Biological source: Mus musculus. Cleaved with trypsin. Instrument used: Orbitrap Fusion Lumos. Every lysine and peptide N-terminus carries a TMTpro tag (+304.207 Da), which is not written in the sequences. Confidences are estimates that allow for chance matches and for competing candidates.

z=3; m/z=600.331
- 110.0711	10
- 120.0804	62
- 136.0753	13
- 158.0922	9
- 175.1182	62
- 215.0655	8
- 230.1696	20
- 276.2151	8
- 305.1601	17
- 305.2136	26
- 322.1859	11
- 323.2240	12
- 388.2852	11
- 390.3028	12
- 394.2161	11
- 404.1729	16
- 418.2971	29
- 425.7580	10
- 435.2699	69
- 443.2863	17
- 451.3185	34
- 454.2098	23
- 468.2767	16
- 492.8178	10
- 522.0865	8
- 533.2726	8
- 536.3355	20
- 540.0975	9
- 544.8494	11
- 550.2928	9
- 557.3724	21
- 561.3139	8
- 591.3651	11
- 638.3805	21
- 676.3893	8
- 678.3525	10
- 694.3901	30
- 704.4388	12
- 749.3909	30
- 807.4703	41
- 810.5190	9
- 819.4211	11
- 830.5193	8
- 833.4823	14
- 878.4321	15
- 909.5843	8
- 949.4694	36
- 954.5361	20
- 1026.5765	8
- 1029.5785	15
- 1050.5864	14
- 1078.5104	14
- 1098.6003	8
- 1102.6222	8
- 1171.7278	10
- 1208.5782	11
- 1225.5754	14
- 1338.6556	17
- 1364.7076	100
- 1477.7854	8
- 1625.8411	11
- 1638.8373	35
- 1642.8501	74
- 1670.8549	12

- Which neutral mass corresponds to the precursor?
  It is 1797.971 Da, since (m/z − 1.00728) × 3 gives that value.

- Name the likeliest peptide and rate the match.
  RLFEAEAQDLFR, probability 99%

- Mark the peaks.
  120.0804 → imm F
158.0922 → y1-NH3
175.1182 → y1
305.1601 → y2-NH3
305.2136 → intact tag
322.1859 → y2
425.7580 → b4²⁺
435.2699 → y3
533.2726 → y4-NH3
550.2928 → y4
557.3724 → b2-NH3
561.3139 → b7²⁺
678.3525 → y5
704.4388 → b3-NH3
749.3909 → y6
833.4823 → b4-NH3
878.4321 → y7
949.4694 → y8
1050.5864 → b6
1078.5104 → y9
1225.5754 → y10
1338.6556 → y11
1364.7076 → b9
1477.7854 → b10

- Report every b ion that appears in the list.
  b4, b6, b7, b9 and b10.

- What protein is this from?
  EH domain-containing protein 4 (Ehd4, Q9EQP2), residues 272 to 283.